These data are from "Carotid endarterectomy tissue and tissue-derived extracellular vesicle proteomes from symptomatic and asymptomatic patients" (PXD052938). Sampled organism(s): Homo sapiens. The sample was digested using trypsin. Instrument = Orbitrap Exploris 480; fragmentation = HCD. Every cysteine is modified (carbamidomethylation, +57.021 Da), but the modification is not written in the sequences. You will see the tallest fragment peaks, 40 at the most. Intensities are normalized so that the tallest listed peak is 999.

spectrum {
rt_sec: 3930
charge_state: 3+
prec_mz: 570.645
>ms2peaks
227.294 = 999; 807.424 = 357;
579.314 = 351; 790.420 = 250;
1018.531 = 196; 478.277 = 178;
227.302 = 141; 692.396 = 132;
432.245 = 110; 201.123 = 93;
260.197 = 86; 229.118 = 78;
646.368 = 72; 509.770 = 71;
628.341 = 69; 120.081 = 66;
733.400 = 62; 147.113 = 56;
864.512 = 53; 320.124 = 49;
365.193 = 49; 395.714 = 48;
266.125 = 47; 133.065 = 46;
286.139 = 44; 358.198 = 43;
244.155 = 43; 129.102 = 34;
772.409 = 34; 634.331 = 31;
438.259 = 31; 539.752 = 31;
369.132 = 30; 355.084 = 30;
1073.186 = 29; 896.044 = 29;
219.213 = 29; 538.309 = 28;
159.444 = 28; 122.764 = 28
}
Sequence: VGAHLPASGLDIFGDLK
Match probability: 99%
Formula: C78H124N20O23 | Monoisotopic mass: 1708.9148 Da | Matched intensity: 60% | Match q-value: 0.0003 | From protein: Signal peptidase complex catalytic subunit SEC11C (SEC11C, Q9BY50) | Taxon: Homo sapiens | Observed mass: 1708.913 Da | Peptide ends: one end was not made by the enzyme
Assigned peaks: imm F = 120.081, a2 = 129.102, y1 = 147.113, int(LD-CO) = 201.123, int(LD) = 229.118, y2 = 260.197, int(GAH) = 266.125, int(GLD) = 286.139, int(FGD) = 320.124, y3-NH3 = 358.198, b4 = 365.193, b9 2+ = 395.714, y4 = 432.245, b5 = 478.277, b11 2+ = 509.770, y5 = 579.314, b7 = 646.368, y6 = 692.396, b8 = 733.400, b9-H2O = 772.409, b9 = 790.420, y7 = 807.424, b11 = 1018.531